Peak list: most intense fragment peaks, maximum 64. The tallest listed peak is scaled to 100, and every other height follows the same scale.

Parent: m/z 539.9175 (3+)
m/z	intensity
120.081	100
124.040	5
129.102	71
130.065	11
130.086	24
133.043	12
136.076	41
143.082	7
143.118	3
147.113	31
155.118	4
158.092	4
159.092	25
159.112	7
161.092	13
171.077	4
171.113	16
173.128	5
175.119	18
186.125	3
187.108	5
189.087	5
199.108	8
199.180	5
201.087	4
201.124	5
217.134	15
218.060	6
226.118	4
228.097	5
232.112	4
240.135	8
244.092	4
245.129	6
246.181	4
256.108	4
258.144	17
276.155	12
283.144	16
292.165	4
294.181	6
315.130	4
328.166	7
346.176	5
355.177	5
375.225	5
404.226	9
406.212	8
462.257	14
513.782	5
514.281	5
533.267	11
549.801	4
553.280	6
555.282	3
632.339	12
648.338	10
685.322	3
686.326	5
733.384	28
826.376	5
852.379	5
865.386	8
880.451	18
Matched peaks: {"y1": 147.113, "y2": 276.155, "y3": 375.225, "y4": 462.257, "y5": 648.338, "y7": 865.386, "b4": 553.280, "y1-H2O": 129.102, "y1-NH3": 130.086, "y2-H2O": 258.144, "a2": 283.144, "internal SV-CO": 159.112, "internal SV": 187.108, "internal EA": 201.087, "internal GC[Carbamidomethyl]": 218.060, "internal NE": 244.092, "internal YK": 292.165, "internal NEA": 315.130, "internal YKN": 406.212, "Imm-F": 120.081, "Imm-C(cam)": 133.043, "Imm-Y": 136.076, "Imm-W": 159.092}
Peptide call: FYKNEAGC[Carbamidomethyl]WSVEK
Est. probability: 0.99
Chemical formula: C73H104N18O22S | Mass error: +0.8 ppm | Bonds covered: 7 of 12 | Neutral mass: 1616.731 Da | Order not shown by the fragments: F1-N4, E5-A6, G7-C8

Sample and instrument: Proteins were proteolysed with trypsin. Analysis was carried out on Q Exactive.